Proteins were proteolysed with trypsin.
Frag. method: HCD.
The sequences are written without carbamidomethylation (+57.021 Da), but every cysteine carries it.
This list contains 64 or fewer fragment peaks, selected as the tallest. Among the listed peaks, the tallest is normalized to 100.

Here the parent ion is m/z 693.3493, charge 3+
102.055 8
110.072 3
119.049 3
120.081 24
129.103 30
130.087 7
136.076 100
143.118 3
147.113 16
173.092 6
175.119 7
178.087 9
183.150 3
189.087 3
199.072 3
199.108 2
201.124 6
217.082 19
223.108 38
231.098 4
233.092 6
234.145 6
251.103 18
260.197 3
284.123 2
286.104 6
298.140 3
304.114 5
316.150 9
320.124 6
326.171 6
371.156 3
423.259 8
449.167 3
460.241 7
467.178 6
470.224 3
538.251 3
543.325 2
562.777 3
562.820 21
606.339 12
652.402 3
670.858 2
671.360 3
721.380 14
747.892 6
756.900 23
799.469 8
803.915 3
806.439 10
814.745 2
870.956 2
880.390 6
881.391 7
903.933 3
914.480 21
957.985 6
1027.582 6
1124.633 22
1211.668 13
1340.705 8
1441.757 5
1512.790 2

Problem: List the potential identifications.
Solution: YSSEVATESPLDFTKYLK
Match probability: 99%

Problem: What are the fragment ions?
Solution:
102.055  Imm-E
120.081  Imm-F
129.103  y1-18
130.087  y1-17
136.076  Imm-Y
147.113  y1
173.092  int. AT
189.087  int. SE-28
199.072  int. SE-18
217.082  int. SE
223.108  a2
231.098  int. TE
233.092  b2-18
251.103  b2
260.197  y2
286.104  int. SSE-18
298.140  int. SEV-18
304.114  int. SSE
316.150  int. SEV
320.124  b3-18
326.171  int. PLD
423.259  y3
449.167  b4-18
467.178  b4
562.820  y9^2+
606.339  y10^2+
652.402  y5
670.858  y11^2+
671.360  y11^2+ 13C
721.380  y12^2+
747.892  y13-18^2+
756.900  y13^2+
799.469  y6
806.439  y14^2+
870.956  y15^2+
957.985  y17^2+
1027.582  y8
1124.633  y9
1211.668  y10
1340.705  y11
1441.757  y12
1512.790  y13

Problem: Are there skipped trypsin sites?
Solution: Missed sites: 1, after K15.